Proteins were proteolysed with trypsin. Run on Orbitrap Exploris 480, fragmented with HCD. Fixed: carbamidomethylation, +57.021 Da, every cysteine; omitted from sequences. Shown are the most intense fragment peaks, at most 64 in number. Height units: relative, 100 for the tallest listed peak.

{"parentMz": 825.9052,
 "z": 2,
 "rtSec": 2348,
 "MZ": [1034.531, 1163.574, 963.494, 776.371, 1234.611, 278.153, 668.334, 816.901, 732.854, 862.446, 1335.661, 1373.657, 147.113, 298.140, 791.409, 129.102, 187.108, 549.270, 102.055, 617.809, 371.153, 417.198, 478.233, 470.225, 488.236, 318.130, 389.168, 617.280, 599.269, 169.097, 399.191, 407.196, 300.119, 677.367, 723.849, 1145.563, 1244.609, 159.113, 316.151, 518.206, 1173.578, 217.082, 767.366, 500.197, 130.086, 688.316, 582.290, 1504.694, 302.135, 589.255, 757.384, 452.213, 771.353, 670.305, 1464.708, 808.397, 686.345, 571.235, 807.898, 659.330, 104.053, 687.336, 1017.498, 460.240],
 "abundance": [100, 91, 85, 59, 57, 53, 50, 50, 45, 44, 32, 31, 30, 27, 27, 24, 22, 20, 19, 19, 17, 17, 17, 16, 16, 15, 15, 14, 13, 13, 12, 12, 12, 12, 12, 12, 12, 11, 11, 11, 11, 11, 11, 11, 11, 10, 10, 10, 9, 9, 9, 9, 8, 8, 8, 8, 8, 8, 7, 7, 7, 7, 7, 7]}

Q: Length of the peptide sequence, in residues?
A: 16 residues in total.

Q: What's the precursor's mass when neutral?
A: Neutral mass: 1649.796 Da; formula: (m/z − 1.00728) × 2.

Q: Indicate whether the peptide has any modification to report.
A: No, none.

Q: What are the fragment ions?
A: 102.055: imm. E; 104.053: imm. M; 129.102: y1-H2O; 130.086: y1-NH3; 147.113: y1; 159.113: a2; 169.097: b2-H2O; 187.108: b2; 217.082: internal SE; 278.153: y2; 298.140: b3-H2O; 300.119: internal SET-H2O; 302.135: internal ETA; 316.151: b3; 318.130: internal SET; 389.168: internal SETA; 399.191: b4-H2O; 407.196: y3; 417.198: b4; 460.240: a5; 470.225: b5-H2O; 478.233: y4; 488.236: b5; 549.270: y5; 582.290: y11^2+; 599.269: b6-H2O; 617.280: b6; 617.809: y12^2+; 659.330: y13-H2O^2+; 668.334: y13^2+; 670.305: b7-H2O; 677.367: y6; 687.336: b14^2+; 688.316: b7; 723.849: y14-H2O^2+; 732.854: y14^2+; 767.366: y15-H2O^2+; 771.353: b8-H2O; 776.371: y15^2+; 791.409: y7; 816.901: prec-H2O^2+; 862.446: y8; 963.494: y9; 1017.498: y10-NH3; 1034.531: y10; 1145.563: y11-H2O; 1163.574: y11; 1173.578: b12; 1234.611: y12; 1244.609: b13; 1335.661: y13; 1373.657: b14; 1464.708: y14; 1504.694: b15

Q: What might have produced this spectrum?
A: VSETAEATANKAAEMK
Confidence: 0.99
Close rivals: none

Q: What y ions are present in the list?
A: y1, y2, y3, y4, y5, y6, y7, y8, y9, y10, y11, y12, y13, y14 and y15.

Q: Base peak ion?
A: The peak at m/z 1034.531 is y10: the last 10 residues (ATANKAAEMK), charge 1+.